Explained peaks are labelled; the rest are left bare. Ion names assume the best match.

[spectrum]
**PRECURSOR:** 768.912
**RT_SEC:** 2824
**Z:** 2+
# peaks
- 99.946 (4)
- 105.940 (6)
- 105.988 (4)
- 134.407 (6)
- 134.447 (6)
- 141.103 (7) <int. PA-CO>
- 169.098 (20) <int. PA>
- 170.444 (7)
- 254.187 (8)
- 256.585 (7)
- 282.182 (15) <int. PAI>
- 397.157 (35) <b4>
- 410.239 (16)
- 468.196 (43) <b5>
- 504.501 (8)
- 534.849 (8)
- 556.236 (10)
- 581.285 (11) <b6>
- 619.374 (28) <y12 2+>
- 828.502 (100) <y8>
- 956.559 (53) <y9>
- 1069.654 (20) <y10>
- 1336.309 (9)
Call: C(+39.99)GVPAIQPVLSGLSR
Certainty: 0.40
Measured neutral mass: 1535.809 Da

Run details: The sample was digested using trypsin. Acquired with HCD fragmentation.